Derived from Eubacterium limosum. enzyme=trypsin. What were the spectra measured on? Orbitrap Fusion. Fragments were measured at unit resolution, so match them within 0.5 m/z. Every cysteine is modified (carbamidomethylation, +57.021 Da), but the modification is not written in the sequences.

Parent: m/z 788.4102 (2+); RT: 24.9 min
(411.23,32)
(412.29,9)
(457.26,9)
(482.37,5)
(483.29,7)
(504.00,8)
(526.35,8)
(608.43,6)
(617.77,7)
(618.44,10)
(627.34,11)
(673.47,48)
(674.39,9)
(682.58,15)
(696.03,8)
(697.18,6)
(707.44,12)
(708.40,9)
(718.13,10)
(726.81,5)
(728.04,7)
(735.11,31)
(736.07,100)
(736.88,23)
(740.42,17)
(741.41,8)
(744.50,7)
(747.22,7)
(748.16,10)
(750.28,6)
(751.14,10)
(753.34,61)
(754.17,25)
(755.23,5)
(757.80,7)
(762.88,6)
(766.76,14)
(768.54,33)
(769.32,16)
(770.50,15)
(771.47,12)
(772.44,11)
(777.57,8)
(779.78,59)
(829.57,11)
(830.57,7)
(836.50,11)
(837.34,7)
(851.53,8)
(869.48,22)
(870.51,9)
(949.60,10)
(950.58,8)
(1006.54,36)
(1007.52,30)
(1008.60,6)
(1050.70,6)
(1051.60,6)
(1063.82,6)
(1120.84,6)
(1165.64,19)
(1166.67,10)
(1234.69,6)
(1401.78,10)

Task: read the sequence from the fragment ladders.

The precursor sits at m/z 788.4102 with charge 2+, so the neutral mass is 1574.806 Da.

From the C-terminus, the y series, with water plus one proton (19.018) as its origin:
y 411.23: +392.21 = a gap that this step does not resolve
y 526.35: +115.12 = D
y 627.34: +100.99 = T
y 740.42: +113.08 = L/I
y 869.48: +129.06 = E
y 1006.54: +137.06 = H
y 1234.69: +228.15 = a gap, perhaps D + L/I, or E + V, or M + P, or N + N
What is left from the last y ion to MH+: 341.12 = a gap that this step does not resolve

Start at 1.007 (a proton) and follow the b series from the N-terminus:
b 457.26: +456.25 = a gap that this step does not resolve
b 707.44: +250.18 = a gap, perhaps H + L/I, or S + Y
b 836.50: +129.06 = E
b 949.60: +113.10 = L/I
b 1050.70: +101.10 = T
b 1165.64: +114.94 = D
b 1401.78: +236.14 = a gap, perhaps H + V
Spacing between the final b ion and MH+ minus water: 156.02 = R

b 457.26 plus y 1234.69 differs from the neutral mass plus two protons by 115.13 = D
b 457.26 plus y 1006.54 differs from the neutral mass plus two protons by 113.02 = L/I

From these steps alone: [gap 341.12]DLHELTD[gap 236.14]R. Leu and Ile weigh the same, so both are written L.

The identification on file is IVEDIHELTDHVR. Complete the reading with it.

IVE weighs 341.195, for the gap of 341.12.
HV weighs 236.127, for the gap of 236.14.
The peptide's calculated mass is 1574.805 Da.

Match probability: 99%
Peak annotations: 779.78 (precursor-H2O++) | 673.47 (y(11)-H2O++) | 1006.54 (y(8)) | 411.23 (y(3)) | 869.48 (y(7)) | 1165.64 (b(10)) | 740.42 (y(6)) | 682.58 (y(11)++) | 707.44 (b(6)) | 627.34 (y(5)) | 836.50 (b(7)) | 949.60 (b(8)) | 1166.67 (b(10) 13C) | 1401.78 (b(12)) | 870.51 (y(7) 13C) | 412.29 (y(3) 13C) | 457.26 (b(4)) | 504.00 (y(8)++) | 851.53 (y(7)-H2O) | 741.41 (y(6) 13C) | 526.35 (y(4)) | 950.58 (b(8) 13C) | 617.77 (y(10)++) | 837.34 (b(7) 13C) | 1234.69 (y(10)) | 1050.70 (b(9))